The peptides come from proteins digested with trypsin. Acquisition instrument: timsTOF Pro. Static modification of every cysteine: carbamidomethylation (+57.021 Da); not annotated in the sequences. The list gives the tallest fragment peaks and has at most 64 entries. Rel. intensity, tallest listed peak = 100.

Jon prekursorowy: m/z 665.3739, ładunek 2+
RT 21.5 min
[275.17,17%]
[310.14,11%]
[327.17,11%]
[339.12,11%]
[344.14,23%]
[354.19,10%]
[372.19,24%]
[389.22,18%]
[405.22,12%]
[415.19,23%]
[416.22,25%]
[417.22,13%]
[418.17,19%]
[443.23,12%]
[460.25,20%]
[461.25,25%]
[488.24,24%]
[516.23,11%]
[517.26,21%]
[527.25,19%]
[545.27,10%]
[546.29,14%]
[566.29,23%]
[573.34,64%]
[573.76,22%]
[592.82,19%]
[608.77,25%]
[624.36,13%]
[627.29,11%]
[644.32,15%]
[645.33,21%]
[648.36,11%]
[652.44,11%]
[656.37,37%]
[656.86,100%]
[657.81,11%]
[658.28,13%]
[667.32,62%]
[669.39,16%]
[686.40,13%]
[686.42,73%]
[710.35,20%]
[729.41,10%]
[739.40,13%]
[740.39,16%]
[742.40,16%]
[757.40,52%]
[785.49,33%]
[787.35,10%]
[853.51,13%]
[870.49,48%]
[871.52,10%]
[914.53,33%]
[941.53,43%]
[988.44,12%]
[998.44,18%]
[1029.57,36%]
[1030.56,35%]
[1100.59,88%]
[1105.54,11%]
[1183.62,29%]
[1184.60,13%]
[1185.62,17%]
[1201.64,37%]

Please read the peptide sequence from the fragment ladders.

The precursor at m/z 665.3739, charge 2+, has a neutral mass of 1328.733 Da.

We read the y series from the C-terminus, starting from water plus a proton (19.018):
y2 275.17: +256.15 = tentatively K + Q, order unknown
y3 389.22: +114.05 = N
y4 460.25: +71.03 = A
y5 573.34: +113.09 = L/I
y6 686.42: +113.08 = L/I
y7 785.49: +99.07 = V
y8 914.53: +129.04 = E
y9 1029.57: +115.04 = D
y10 1100.59: +71.02 = A
y11 1201.64: +101.05 = T
Last y ion to MH+: 128.10 = K

The b ions, taken from the N-terminus, build up from a proton (1.007):
b 416.22: +415.21 = an unresolved gap
b 644.32: +228.10 = tentatively D + L/I, or E + V, or M + P, or N + N, order unknown
b 757.40: +113.08 = L/I
b 870.49: +113.09 = L/I
b 941.53: +71.04 = A
b 1183.62: +242.09 = tentatively N + Q, order unknown
The gap from the last b ion to the whole peptide (MH+, less water) is 128.11, which corresponds to K

Across the two ladders, b 1183.62 to the complement of y 275.17: 128.04 = Q

The matching sequence is KTADEVLLANQK, which has a calculated mass of 1328.730 Da. The mass differences alone cannot distinguish L from I.

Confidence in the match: confident, 99%
Marked peaks: 275.17: y2, 389.22: y3, 460.25: y4, 573.34: y5, 686.42: y6, 785.49: y7, 914.53: y8, 1029.57: y9, 1100.59: y10, 1201.64: y11, 416.22: b4, 644.32: b6, 757.40: b7, 870.49: b8, 941.53: b9, 1183.62: b11, 372.19: y3-NH3, 443.23: y4-NH3, 669.39: y6-NH3, 1184.60: y11-NH3, 592.82: y11-NH3++, 527.25: b5-H2O, 627.29: b6-NH3, 739.40: b7-H2O, 740.39: b7-NH3, 656.37: prec-H2O++, 656.86: prec-NH3++, 344.14: DEV internal